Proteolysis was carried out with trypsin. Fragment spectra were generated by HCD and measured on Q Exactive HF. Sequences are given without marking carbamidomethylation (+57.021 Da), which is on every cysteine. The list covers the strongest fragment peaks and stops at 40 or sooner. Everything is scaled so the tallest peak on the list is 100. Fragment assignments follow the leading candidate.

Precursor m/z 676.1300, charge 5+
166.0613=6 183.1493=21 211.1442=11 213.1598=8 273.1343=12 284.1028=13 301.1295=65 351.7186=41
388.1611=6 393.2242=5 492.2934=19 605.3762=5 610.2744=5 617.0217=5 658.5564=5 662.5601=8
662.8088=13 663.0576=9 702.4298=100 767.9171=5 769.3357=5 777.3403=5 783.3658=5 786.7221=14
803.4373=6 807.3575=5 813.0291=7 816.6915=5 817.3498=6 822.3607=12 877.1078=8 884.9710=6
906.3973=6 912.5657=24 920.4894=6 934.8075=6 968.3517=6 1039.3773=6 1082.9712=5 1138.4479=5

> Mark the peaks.
393.2242 is y3 +FAR, 492.2934 is y4 +V, 605.3762 is y5 +I, 702.4298 is y6 +P, 351.7186 is y6^2, 912.5657 is y8 +PL, 767.9171 is y13^2, 803.4373 is y14^2 +A, 884.9710 is y15^2 +Y, 920.4894 is y16^2 +A, 786.7221 is y20^3, 877.1078 is y23^3 +SAI, 301.1295 is b2 +YH, 388.1611 is b3 +S, 906.3973 is b9, 769.3357 is b14^2, 1082.9712 is b20^2, 822.3607 is b22^3 +YH, 817.3498 is b8-H2O, 273.1343 is a2, 183.1493 is int(PL-CO), 211.1442 is int(PL), 213.1598 is int(IV)

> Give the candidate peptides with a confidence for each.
{"YHSTSTASAIHDEHAYAAHNYHPLPIVFAR": "confident, 99%"}

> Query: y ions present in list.
y3, y4, y5, y6, y8, y13, y14, y15, y16, y20 and y23.